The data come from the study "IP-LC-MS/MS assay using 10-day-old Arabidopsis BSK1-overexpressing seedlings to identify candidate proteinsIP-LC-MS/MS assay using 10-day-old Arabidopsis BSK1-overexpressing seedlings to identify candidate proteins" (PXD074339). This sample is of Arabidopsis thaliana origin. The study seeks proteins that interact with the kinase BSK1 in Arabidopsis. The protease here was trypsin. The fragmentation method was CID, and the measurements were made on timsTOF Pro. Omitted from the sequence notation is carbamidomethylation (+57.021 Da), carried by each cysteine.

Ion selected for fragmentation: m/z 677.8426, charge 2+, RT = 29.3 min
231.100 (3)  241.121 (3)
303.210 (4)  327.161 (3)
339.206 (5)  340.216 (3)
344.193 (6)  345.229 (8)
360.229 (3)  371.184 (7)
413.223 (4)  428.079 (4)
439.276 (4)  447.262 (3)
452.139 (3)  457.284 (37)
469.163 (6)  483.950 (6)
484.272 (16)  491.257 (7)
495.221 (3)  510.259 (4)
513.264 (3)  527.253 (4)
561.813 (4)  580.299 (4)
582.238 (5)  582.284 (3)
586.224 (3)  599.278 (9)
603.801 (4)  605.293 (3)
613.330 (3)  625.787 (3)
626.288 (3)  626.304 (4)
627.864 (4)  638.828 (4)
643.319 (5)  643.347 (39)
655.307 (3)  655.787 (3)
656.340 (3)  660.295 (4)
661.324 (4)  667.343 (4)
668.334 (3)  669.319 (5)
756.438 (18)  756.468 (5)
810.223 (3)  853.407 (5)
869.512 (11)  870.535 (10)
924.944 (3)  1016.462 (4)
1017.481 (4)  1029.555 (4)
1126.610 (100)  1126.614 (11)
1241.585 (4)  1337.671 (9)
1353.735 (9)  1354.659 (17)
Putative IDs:
- NNPCLIGEPGVGK	99%
Mods: only the fixed ones
Precursor error: -0.3 ppm
Matched intensity: 42%
Bonds covered: 7 of 12
Measured neutral mass: 1353.671 Da
Explained peaks:
303.210 y3 +VGK
360.229 y4 +G
457.284 y5 +P
643.347 y7 +GE
756.438 y8 +I
1029.555 y10 +CL
1126.610 y11 +P
582.238 b5-NH3